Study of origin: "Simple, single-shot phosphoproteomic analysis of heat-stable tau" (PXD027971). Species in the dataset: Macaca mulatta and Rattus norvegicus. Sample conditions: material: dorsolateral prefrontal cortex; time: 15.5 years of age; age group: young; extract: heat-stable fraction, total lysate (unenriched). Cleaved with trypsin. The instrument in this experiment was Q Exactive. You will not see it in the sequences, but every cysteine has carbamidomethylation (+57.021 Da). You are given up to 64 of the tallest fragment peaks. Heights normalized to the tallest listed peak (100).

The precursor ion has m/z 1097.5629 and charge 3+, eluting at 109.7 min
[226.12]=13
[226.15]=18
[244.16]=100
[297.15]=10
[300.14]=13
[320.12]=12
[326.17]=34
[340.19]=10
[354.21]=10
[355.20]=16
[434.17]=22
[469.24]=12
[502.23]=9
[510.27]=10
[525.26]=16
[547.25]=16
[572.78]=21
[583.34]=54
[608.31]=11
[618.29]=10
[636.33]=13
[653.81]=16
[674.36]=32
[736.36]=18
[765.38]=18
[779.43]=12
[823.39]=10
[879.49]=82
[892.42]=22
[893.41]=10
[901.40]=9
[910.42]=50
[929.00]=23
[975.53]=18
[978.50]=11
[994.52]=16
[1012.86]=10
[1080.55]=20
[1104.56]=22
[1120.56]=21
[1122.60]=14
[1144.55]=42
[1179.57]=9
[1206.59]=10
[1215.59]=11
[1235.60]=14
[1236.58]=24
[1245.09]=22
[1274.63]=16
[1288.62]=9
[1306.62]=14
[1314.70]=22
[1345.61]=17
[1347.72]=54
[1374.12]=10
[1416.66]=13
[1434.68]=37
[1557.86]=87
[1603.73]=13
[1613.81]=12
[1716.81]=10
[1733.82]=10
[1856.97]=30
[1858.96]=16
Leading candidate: TPGPPSAQSSPIDAQPAMPLPQKDPAQPLEPK
Assignment confidence: 0.55
Alternative assignments: PTGPPSAQSSPIDAQPAMPLPQKDPAQPLEPK [0.30]
Matched peaks (best match):
y2 +PK: 244.16
y5 +PLE: 583.34
y8 +PAQ: 879.49
y9 +D: 994.52
y10 +K: 1122.60
y12 +PQ: 1347.72
y12++: 674.36
y14 +PL: 1557.86
y14++: 779.43
y17 +PAM: 1856.97
y17++: 929.00
b7: 608.31
b8 +Q: 736.36
b9 +S: 823.39
b10 +S: 910.42
b12 +PI: 1120.56
b14 +DA: 1306.62
b15 +Q: 1434.68
b18 +PAM: 1733.82
b24++: 1206.59
y2-H2O: 226.15
y3-H2O: 355.20
b10-H2O: 892.42
b14-H2O: 1288.62
b15-H2O: 1416.66
internal QP: 226.12
internal AQP: 297.15
internal PAM: 300.14
internal PID: 326.17
internal PLE: 340.19
internal PQK: 354.21
internal PQKD: 469.24
internal PAMPL: 510.27
internal PIDAQ: 525.26
internal PAQPLE: 636.33
Likely also present: DGFNIEEPYEDKPDKTAEAPPSEEM(ox)TLPK, charge 3, m/z 1098.51; its peaks: b3 320.12, b4 434.17, b5 547.25, y10 1144.55, y11 1215.59